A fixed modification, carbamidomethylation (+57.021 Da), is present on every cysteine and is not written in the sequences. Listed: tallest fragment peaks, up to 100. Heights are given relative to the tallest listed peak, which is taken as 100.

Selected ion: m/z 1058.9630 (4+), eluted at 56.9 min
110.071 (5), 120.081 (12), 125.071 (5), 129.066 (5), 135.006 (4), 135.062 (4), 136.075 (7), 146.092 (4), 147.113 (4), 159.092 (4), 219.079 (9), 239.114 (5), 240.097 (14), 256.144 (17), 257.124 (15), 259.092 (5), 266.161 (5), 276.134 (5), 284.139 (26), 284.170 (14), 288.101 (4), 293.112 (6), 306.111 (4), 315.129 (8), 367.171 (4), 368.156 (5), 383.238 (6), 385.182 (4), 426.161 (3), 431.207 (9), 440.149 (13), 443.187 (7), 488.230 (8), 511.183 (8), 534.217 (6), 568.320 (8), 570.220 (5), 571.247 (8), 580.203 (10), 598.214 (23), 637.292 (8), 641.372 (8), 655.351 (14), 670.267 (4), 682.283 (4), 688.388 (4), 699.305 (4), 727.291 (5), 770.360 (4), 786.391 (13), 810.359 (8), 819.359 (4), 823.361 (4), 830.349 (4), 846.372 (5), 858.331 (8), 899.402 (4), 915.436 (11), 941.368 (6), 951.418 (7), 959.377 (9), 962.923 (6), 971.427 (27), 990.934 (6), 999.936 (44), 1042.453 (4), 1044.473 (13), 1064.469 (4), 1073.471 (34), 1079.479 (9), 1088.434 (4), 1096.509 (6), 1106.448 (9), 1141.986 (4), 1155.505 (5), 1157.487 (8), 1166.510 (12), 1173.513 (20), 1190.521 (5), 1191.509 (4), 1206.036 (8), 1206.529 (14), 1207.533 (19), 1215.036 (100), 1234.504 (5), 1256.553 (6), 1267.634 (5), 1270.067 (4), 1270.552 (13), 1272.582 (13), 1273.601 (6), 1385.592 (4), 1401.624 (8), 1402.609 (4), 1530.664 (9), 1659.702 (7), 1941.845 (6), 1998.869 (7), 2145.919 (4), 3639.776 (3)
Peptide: YEM[Oxidation]ASPYTFQGEQQQPWFGPGQEEEVEEEMSGQVHK
Probability: 99%
Modifications: oxidation on M3
Chemical formula: C185H262N46O65S2
Theoretical neutral mass: 4231.8052 Da
Precursor error: +4.2 ppm
Share of listed intensity explained: 78%
Cleavages seen: 26 of 35
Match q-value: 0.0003
Observed mass: 4231.823 Da
Residues the ladder does not order: Y1-E2, P6-Y7, G11-Q15, P20-Q22, G32-Q33
Fragment ions:
ion	m/z
y1	147.113
y2	284.170
y3	383.238
y5	568.320
y6	655.351
y7	786.391
y8	915.436
y9	1044.473
y10	1173.513
y11	1272.582
y12	1401.624
y13	1530.664
y14	1659.702
y17	1941.845
y17++	971.427
y18	1998.869
y18++	999.936
y19	2145.919
y19++	1073.471
y20++	1166.510
y21++	1215.036
y21+++	810.359
b2	293.112
b3	440.149
b4	511.183
b5	598.214
b7	858.331
b8	959.377
b9	1106.448
b10	1234.504
y2-H2O	266.161
y7-NH3++	385.182
y10-H2O	1155.505
y17-NH3++	962.923
y18-H2O++	990.934
y19-H2O++	1064.469
y21-H2O++	1206.036
y21-NH3++	1206.529
y22-H2O++	1270.067
y22-NH3++	1270.552
b5-CH4SO	534.217
b5-H2O	580.203
b8-H2O	941.368
b9-CH4SO	1042.453
b9-H2O	1088.434
a5	570.220
int. M[Oxidation]A	219.079
int. PW-CO	256.144
int. QQ	257.124
int. EE	259.092
int. FQ	276.134
int. PW	284.139
int. M[Oxidation]AS-H2O	288.101
int. M[Oxidation]AS	306.111
int. QGE	315.129
int. PWF	431.207
int. QGEQ	443.187
int. PWFG	488.230
int. PYTFQ	637.292
int. PGQEEE	670.267
H immonium	110.071
F immonium	120.081
Y immonium	136.075
W immonium	159.092

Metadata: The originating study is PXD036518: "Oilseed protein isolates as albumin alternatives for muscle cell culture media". Sample details: organism: Brassica napus; material: rapeseed protein isolate; extract: alkaline extraction, acid precipitation, soluble at pH 7.2, ultrafiltration 3 kDa. Proteins were subjected to digestion with trypsin. MS instrument: Orbitrap Exploris 480 | fragmentation: HCD.